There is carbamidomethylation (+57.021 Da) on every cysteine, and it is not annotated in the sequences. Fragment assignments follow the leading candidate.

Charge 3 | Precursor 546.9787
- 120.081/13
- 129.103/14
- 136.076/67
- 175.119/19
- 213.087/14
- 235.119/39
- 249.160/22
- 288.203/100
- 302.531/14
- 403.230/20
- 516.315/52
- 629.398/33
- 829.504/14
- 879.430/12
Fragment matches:
y1 +R	175.119
y2 +L	288.203
y3 +D	403.230
y4 +L	516.315
y5 +I	629.398
b8-H2O	879.430
a2	249.160
int PH	235.119
imm. Y	136.076
Best hit: YLPHEAVSLILDLR, probable, 90%
PTMs: none | Molecular formula: C76H123N19O21 | Precursor error: +0.1 ppm | Share of listed intensity explained: 84% | Cleavages seen: 5 of 13 | Measured neutral mass: 1637.914 Da

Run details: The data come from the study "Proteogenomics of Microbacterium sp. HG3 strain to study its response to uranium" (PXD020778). organism=Microbacterium sp. The sample: strain: HG3. enzyme=trypsin. These spectra were measured on Q Exactive HF.